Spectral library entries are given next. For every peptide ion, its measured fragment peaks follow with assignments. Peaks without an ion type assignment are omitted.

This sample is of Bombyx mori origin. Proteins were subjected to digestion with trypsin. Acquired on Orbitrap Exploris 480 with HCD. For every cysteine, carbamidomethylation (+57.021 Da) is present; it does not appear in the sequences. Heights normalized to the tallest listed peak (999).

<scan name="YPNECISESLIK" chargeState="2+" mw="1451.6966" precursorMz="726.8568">
<mz_array>233.129 260.197 261.124 341.147 460.315 636.811 645.327 676.394 789.474 949.506 1062.420 1078.544 1192.592 1289.637</mz_array>
<intensity_array>615 552 466 529 317 187 999 671 415 634 188 553 883 218</intensity_array>
<ann>"a2" "y2" "b2" "internal-PNE" "y4" "y11-NH3++" "y11++" "y6" "y7" "y8" "b9-H2O" "y9" "y10" "y11"</ann>
</scan>
ID confidence: confident, 99%

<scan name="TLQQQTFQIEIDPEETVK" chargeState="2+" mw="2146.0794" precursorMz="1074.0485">
<mz_array>187.145 215.139 242.151 246.182 257.125 340.161 343.199 347.229 356.146 358.175 385.185 471.257 476.274 556.261 582.293 682.356 683.343 684.355 700.366 702.369 817.396 829.420 830.411 847.432 893.952 930.479 957.480 957.982 975.490 1059.523 1088.574 1172.607 1282.657 1283.642 1300.668 1447.737 1548.783 1659.822 1676.848 1787.886 1804.901</mz_array>
<intensity_array>204 128 40 37 233 38 135 98 58 45 70 116 77 46 37 55 38 52 58 999 300 52 43 51 41 158 39 60 52 396 34 282 40 136 175 224 258 67 97 53 43</intensity_array>
<ann>"a2" "b2" "internal-LQ" "y2" "internal-QQ" "internal-QQT-H2O" "b3" "y3" "internal-PEE" "internal-QQT" "internal-QQQ" "b4" "y4" "internal-PEETV" "b5-NH3" "b6-H2O" "b6-NH3" "y6-H2O" "b6" "y6" "y7" "b7-H2O" "b7-NH3" "b7" "y15-H2O++" "y8" "b8-H2O" "y16-H2O++" "b8" "y9" "b9" "y10" "y11-H2O" "y11-NH3" "y11" "y12" "y13" "y14-NH3" "y14" "y15-NH3" "y15"</ann>
</scan>
ID confidence: confident, 99%

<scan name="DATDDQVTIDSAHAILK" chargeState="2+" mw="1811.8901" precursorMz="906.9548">
<mz_array>159.077 187.072 217.082 244.094 260.198 270.109 288.120 329.184 332.110 359.121 385.136 403.146 444.319 460.169 500.163 518.174 581.381 628.221 646.234 727.290 739.450 745.300 854.476 967.564 1068.609 1167.677 1278.710 1295.739 1410.764</mz_array>
<intensity_array>181 260 76 144 165 78 132 66 170 117 82 96 108 103 96 128 140 132 156 66 169 105 357 245 999 362 88 80 86</intensity_array>
<ann>"a2" "b2" "internal-TD" "internal-DQ" "y2" "b3-H2O" "b3" "internal-QVT" "internal-TDD" "internal-DDQ" "b4-H2O" "b4" "y4" "internal-TDDQ" "b5-H2O" "b5" "y5" "b6-H2O" "b6" "b7-H2O" "y7" "b7" "y8" "y9" "y10" "y11" "y12-NH3" "y12" "y13"</ann>
</scan>
ID confidence: confident, 99%